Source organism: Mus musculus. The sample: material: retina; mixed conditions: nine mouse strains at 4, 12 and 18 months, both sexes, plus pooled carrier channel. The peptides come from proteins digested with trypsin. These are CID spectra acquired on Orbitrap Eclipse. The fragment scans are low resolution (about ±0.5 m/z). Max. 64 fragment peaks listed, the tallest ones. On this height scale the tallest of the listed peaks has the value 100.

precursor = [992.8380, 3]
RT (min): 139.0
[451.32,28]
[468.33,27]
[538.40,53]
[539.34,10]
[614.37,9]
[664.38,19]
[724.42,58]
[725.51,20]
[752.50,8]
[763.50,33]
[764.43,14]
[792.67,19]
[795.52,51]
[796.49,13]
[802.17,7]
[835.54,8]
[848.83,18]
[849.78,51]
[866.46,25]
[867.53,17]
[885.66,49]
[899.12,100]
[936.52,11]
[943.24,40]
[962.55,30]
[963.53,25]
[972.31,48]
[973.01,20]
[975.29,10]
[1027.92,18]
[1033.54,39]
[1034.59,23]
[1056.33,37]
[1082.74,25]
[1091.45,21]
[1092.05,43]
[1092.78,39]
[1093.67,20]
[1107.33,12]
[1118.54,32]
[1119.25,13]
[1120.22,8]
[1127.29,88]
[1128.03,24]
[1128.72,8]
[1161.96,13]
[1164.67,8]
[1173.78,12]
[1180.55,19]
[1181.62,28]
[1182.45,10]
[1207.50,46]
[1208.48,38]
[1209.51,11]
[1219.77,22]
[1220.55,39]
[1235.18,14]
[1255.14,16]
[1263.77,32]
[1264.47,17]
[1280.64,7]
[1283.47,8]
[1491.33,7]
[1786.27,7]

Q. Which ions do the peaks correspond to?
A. y1 451.32; y2 538.40; y3 724.42; y4 795.52; y5 866.46; y12^2+ 885.66; y13^2+ 943.24; b1 468.33; b3 664.38; b7 1092.78; b15^2+ 1056.33; b16^2+ 1091.45; b17^2+ 1127.29; b18^2+ 1220.55; b19^2+ 1263.77; b16-H2O^2+ 1082.74; b4 or y10^2+ 763.50; y2 iso1 539.34; y3 iso1 725.51; y4 iso1 796.49; y5 iso1 867.53; b7 iso1 1093.67

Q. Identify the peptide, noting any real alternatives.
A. [TMTpro]-YPVVSIEDPFDQDDWAAWSK[TMTpro] [99%]

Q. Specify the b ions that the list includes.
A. b1, b3, b7, b15, b16, b17, b18 and b19.

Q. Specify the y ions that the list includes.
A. y1, y2, y3, y4, y5, y12 and y13.